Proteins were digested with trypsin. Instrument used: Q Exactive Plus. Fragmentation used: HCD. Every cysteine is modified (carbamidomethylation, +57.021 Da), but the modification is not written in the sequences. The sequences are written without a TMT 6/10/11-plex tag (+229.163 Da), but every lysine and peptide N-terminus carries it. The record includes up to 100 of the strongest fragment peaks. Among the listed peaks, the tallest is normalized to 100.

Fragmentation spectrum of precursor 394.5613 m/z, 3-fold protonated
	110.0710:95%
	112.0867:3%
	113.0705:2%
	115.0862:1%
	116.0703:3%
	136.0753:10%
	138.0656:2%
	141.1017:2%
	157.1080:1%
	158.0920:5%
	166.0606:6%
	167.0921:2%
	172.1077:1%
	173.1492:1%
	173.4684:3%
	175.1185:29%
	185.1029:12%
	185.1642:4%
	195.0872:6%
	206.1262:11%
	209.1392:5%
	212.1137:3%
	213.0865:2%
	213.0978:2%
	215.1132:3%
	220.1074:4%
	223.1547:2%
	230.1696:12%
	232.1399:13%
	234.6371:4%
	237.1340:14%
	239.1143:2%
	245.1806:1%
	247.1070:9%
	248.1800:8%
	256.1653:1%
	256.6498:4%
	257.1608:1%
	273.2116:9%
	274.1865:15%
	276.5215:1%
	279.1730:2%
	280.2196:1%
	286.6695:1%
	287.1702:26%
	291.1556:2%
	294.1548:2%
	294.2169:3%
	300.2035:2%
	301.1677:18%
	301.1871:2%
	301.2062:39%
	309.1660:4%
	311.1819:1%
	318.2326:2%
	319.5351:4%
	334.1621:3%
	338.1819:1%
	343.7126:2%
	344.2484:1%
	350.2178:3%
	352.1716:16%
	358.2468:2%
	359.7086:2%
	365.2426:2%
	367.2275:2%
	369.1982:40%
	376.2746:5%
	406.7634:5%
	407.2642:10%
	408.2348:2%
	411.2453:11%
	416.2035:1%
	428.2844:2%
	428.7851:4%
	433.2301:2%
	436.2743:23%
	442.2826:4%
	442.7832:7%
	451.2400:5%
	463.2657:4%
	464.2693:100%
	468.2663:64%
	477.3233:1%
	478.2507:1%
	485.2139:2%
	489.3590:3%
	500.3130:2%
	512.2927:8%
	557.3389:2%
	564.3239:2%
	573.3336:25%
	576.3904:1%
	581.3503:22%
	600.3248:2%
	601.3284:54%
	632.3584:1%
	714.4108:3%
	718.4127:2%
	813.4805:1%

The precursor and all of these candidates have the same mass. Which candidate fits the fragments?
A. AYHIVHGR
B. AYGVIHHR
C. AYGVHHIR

Option A.

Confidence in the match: very high
Annotated peaks: 110.0710 = immonium H, 112.0867 = immonium R-NH3, 136.0753 = immonium Y, 157.1080 = y(1)-H2O, 158.0920 = y(1)-NH3, 167.0921 = int HG-CO, 175.1185 = y(1), 185.1029 = y(3)++, 195.0872 = int HG, 209.1392 = int VH-CO, 215.1132 = y(2)-NH3, 230.1696 = cleaved tag, 232.1399 = y(2), 234.6371 = y(4)++, 237.1340 = int VH, 273.2116 = a(1), 294.1548 = int VHG, 301.1677 = b(3)++, 301.2062 = b(1), 350.2178 = int HIV, 352.1716 = y(3)-NH3, 359.7086 = y(6)++, 369.1982 = y(3), 436.2743 = a(2), 451.2400 = y(4)-NH3, 464.2693 = b(2), 468.2663 = y(4), 564.3239 = y(5)-NH3, 573.3336 = a(3), 581.3503 = y(5), 601.3284 = b(3), 714.4108 = b(4), 718.4127 = y(6), 813.4805 = b(5)